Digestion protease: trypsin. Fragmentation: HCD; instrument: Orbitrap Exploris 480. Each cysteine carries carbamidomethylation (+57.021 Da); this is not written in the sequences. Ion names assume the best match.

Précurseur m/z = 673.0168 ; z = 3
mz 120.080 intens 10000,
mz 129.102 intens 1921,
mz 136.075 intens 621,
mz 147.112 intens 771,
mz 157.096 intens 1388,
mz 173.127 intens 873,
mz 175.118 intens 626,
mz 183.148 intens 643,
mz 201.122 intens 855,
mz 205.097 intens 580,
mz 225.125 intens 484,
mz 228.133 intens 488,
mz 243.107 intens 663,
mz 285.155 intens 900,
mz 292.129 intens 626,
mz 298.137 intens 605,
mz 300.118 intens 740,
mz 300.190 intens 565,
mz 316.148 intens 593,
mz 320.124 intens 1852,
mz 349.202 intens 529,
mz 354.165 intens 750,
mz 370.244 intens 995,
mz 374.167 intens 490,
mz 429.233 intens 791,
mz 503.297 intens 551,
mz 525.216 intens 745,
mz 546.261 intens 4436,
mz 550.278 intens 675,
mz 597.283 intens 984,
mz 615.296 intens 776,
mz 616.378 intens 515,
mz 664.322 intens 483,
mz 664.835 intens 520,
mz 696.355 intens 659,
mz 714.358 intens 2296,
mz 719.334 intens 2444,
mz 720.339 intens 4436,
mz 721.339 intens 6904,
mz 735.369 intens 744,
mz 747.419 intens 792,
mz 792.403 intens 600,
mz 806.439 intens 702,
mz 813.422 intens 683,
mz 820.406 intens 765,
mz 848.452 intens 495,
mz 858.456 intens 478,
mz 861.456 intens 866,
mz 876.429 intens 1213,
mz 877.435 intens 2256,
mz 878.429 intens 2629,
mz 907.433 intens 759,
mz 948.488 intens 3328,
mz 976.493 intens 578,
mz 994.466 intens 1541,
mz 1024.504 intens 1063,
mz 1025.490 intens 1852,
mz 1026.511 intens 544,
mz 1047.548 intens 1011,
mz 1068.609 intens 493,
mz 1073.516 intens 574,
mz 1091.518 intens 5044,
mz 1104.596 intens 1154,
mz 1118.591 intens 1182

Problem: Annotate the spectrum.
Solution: y(1) +K 147.11, y(3) +TT 349.20, y(5) +SN 550.28, y(7) +EL 792.40, y(8) +D 907.43, y(9) +S 994.47, y(10) +P 1091.52, y(10) 2+ 546.26, b(3) +VSE 316.15, b(4) +L 429.23, b(7) +VDA 714.36, b(8) +V 813.42, y(1)-H2O 129.10, y(10)-H2O 1073.52, b(3)-H2O 298.14, b(7)-H2O 696.36, int(PSD) 300.12

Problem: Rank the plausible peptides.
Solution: VSELVDAVIPSDELSNTTK
Match confidence: confident

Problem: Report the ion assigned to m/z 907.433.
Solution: For m/z 907.433, the assignment is y(8): the last 8 residues (DELSNTTK), charge 1+.

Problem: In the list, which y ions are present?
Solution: y1, y3, y5, y7, y8, y9 and y10.

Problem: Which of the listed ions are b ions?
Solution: b3, b4, b7 and b8.